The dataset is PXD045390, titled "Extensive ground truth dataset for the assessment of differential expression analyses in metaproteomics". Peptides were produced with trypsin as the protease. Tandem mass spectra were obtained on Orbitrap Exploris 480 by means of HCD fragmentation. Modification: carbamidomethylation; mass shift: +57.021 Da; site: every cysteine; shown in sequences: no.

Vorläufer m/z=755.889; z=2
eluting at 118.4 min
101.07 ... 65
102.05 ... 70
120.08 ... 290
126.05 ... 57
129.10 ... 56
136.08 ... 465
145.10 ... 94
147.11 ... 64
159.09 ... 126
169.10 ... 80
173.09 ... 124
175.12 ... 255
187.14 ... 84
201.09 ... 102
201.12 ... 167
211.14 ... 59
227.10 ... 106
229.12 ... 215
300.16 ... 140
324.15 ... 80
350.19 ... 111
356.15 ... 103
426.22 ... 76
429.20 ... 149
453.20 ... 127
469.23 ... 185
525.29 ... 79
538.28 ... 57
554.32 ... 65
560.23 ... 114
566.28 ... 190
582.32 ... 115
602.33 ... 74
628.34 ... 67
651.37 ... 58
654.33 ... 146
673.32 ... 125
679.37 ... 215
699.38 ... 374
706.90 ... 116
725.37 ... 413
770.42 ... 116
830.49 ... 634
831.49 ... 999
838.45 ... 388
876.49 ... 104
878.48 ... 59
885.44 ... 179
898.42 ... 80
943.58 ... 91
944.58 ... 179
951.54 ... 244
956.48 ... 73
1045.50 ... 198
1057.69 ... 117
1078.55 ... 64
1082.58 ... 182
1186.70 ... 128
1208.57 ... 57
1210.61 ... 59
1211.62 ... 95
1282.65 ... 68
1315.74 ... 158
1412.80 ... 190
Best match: DLAEMLLAEVNHR
P(correct): 0.99
Competing matches: none in contention
Intensity explained: 29%
Bond coverage: 10 of 12
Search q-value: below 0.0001
Observed mass: 1509.763 Da
Residues whose order the peaks leave open: D1-L2, N11-H12
Interpreted peaks: 102.05 is E immonium, 175.12 is y1, 201.12 is a2, 229.12 is b2, 300.16 is b3, 426.22 is y3, 429.20 is b4, 525.29 is y4, 560.23 is b5, 654.33 is y5, 673.32 is b6, 725.37 is y6, 838.45 is y7, 951.54 is y8, 1082.58 is y9, 1211.62 is y10, 1282.65 is y11
Another precursor seems to contribute: IPFPVDDGGFYTADAPGLEGAR/3 at m/z 755.70, with 211.14 is b2, 602.33 is y6, 699.38 is y7, 885.44 is y9, 956.48 is y10, 1045.50 is b10, 1208.57 is b11